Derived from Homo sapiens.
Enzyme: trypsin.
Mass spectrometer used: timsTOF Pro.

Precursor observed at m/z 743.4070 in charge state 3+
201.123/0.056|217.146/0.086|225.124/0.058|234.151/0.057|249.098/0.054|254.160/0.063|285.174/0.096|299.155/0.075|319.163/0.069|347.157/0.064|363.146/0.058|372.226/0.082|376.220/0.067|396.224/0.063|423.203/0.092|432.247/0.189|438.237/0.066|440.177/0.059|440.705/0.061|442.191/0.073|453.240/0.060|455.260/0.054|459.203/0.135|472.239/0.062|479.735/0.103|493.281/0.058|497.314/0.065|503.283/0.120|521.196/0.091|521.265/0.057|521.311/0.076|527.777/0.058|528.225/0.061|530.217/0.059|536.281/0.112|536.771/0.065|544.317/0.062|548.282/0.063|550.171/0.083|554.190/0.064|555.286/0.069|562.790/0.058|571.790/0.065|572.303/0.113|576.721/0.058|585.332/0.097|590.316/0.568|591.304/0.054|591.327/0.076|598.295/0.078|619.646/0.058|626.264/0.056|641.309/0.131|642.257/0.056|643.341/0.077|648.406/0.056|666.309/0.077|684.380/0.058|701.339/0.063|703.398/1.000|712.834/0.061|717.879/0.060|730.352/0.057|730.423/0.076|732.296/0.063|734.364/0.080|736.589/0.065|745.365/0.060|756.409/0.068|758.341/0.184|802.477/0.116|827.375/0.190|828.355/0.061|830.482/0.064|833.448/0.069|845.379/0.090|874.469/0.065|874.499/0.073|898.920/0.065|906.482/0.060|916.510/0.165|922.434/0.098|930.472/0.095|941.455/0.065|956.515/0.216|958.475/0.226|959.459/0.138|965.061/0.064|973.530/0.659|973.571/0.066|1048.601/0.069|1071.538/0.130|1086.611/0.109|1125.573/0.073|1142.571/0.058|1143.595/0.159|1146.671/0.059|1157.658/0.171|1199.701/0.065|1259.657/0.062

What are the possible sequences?
EGISINC[Propionamide]GLLALGNVISALGDK
P(correct): 99%

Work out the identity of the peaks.
  201.123 internal IS
  319.163 y3
  432.247 y4
  459.203 internal INC[Propionamide]G
  503.283 y5
  572.303 y6-H2O
  590.316 y6
  703.398 y7
  802.477 y8
  827.375 b8-H2O
  828.355 b8-NH3
  845.379 b8
  916.510 y9
  930.472 a9
  941.455 b9-NH3
  956.515 y10-NH3
  958.475 b9
  973.530 y10
  1071.538 b10
  1086.611 y11
  1125.573 b11-NH3
  1142.571 b11
  1157.658 y12

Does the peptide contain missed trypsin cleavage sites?
No.

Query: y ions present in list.
y3, y4, y5, y6, y7, y8, y9, y10, y11 and y12.